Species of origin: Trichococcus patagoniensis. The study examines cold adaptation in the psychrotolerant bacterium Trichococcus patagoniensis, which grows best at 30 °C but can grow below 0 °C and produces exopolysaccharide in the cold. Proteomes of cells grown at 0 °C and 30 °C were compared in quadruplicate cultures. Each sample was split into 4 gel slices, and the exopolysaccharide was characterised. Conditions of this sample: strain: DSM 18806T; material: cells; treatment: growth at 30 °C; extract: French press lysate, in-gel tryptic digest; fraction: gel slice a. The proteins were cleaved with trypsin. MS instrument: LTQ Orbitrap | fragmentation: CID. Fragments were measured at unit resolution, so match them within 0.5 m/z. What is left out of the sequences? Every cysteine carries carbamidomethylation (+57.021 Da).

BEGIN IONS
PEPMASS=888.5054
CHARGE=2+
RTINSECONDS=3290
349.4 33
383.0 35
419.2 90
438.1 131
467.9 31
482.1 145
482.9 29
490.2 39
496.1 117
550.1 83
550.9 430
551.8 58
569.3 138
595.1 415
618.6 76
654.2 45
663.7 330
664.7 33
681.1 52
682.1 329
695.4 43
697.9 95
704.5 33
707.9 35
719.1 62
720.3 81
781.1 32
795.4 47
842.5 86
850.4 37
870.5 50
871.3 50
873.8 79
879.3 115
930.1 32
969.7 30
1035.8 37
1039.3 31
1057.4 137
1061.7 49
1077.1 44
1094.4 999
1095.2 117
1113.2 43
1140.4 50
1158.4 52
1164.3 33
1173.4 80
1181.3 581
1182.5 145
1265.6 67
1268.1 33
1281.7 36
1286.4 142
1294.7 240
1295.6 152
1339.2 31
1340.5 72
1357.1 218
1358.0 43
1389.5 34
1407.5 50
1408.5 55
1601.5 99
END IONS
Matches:
1. VVGILLSPFMTQAPFR	0.99
Calculated monoisotopic mass: 1774.9804 Da
Bonds covered: 10 of 15
Stretches of unproven order: V1-I4, P8-F9, P14-F15
Identified fragments:
y3 419.2
b5 482.1
y4 490.2
b6 595.1
a7 654.2
b7 682.1
y6 719.1
y7 850.4
p-H2O++ 879.3
b10-H2O 1039.3
b10 1057.4
y9 1094.4
y9 isotope 1095.2
b11-H2O 1140.4
b11 1158.4
y10-NH3 1164.3
y10 1181.3
y10 isotope 1182.5
b12 1286.4
y11 1294.7
y11 isotope 1295.6
b13-NH3 1340.5
y12-H2O 1389.5
y12 1407.5
y12 isotope 1408.5
b15 1601.5